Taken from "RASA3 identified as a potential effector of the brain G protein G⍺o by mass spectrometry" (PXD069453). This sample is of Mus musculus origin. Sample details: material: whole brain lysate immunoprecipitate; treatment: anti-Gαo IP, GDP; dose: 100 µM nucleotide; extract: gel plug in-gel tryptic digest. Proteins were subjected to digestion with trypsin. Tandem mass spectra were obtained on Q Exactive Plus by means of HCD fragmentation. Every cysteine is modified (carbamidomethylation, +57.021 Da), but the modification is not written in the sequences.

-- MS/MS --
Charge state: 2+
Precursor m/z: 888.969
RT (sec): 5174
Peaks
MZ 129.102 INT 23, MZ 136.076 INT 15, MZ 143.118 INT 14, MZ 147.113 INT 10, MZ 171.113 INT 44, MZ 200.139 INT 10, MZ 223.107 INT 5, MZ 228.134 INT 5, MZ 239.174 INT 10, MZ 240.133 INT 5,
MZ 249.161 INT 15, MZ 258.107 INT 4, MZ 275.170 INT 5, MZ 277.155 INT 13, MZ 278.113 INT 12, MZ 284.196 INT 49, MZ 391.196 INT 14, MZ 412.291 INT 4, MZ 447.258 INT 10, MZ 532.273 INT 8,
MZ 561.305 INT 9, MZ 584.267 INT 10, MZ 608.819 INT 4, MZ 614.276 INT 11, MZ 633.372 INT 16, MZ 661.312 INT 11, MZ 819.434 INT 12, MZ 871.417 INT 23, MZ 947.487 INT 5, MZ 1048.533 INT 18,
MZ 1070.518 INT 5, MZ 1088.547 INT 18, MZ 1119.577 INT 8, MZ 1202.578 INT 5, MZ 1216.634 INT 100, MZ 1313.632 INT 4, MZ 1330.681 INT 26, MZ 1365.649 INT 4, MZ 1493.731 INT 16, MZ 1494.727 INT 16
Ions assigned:
- y1 +K, 147.113
- y5, 633.372
- y7 +AD, 819.434
- y8 +Q, 947.487
- y9 +T, 1048.533
- y10 +A, 1119.577
- y11 +P, 1216.634
- y11(2+), 608.819
- y12 +N, 1330.681
- y13 +Y, 1493.731
- b2 +AV, 171.113
- b3 +I, 284.196
- b4 +Y, 447.258
- b5 +N, 561.305
- y1-H2O, 129.102
- b12-NH3, 1313.632
- a2, 143.118
- int AK, 200.139
- int IY-CO, 249.161
- int IY, 277.155
- int YN, 278.113
- int IYN, 391.196
- int PATQAD, 584.267
- immonium Y, 136.076
- y13 iso1, 1494.727
Best match: AVIYNPATQADWTAKK
Confidence: 99%
Competing matches: none in contention
Mods: none; Explained intensity: 80%; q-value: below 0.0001; Species: Mus musculus